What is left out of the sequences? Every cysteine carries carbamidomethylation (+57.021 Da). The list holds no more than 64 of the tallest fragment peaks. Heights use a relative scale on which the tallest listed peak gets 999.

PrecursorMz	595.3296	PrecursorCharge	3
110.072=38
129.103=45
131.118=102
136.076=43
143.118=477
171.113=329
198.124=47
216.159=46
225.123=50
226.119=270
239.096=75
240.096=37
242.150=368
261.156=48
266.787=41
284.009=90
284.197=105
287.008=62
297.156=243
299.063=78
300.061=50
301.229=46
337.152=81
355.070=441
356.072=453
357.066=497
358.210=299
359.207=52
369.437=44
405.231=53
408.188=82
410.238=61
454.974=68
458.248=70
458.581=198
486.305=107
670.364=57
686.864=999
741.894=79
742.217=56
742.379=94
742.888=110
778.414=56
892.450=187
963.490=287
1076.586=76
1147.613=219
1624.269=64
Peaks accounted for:
  261.16 y2 +NK
  358.21 y3 +P
  486.31 y4 +K
  778.41 y6 +YE
  892.45 y7 +N
  963.49 y8 +A
  1076.59 y9 +I
  1147.61 y10 +A
  686.86 y12++ +PQ
  171.11 b2 +GI
  284.20 b3 +L
  129.10 y1-H2O
  741.89 y13-H2O++
  742.38 y13-NH3++
  143.12 a2
  198.12 internal QP-CO
  226.12 internal QP
  242.15 internal LQ
  297.16 internal PQA
  410.24 internal PQAI
  136.08 Y immonium
Sequence: GILQPQAIANYEKPNK, probability 99%
Modified residues: none | Precursor error: +2.3 ppm | Intensity explained: 59% | Bonds covered: 11 of 15 | Taxon: Homo sapiens | Order not fixed by the main ion series: G1-I2, P5-Q6, Y11-E12, N15-K16

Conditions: The sample analysed here came from Homo sapiens. MS2 fragmentation method: HCD.